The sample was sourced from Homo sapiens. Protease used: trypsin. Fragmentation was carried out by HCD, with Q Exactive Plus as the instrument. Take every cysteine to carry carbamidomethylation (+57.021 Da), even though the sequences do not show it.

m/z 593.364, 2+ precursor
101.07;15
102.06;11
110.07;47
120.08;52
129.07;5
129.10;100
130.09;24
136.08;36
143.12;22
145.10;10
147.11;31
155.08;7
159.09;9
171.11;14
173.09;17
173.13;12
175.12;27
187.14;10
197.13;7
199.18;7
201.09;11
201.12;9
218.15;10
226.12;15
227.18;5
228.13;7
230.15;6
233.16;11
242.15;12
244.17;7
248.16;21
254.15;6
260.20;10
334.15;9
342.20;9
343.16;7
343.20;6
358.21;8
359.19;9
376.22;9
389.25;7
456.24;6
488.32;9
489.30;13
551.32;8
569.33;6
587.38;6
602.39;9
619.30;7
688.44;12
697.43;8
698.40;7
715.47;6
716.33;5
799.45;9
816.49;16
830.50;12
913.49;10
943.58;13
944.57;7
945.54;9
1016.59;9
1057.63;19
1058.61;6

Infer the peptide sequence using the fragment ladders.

Precursor m/z = 593.364, charge = 2+, neutral mass = 1184.713 Da.

Series: y; read from: C-terminus; start: water plus a proton (19.018):
y1 147.11: +128.09 = K
y2 248.16: +101.05 = T
y3 376.22: +128.06 = Q
y4 489.30: +113.08 = L/I
y5 602.39: +113.09 = L/I
y6 715.47: +113.08 = L/I
y7 830.50: +115.03 = D
y8 943.58: +113.08 = L/I
y9 1057.63: +114.05 = N
From the last y ion to the whole peptide (MH+): 128.09 = K

Assigned peptide KNLDLLLQTK, theoretical mass 1184.713 Da. Note that the steps do not separate L from I.

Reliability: 0.99
Peak labels:
mz,ion
147.11,y1+
248.16,y2+
376.22,y3+
489.30,y4+
602.39,y5+
715.47,y6+
830.50,y7+
943.58,y8+
1057.63,y9+
697.43,b6+
129.10,y1-H2O+
130.09,y1-NH3+
230.15,y2-H2O+
358.21,y3-H2O+
359.19,y3-NH3+
226.12,b2-NH3+
342.20,internal LDL
343.16,internal NLD
343.20,internal LQT
456.24,internal NLDL
101.07,Q immonium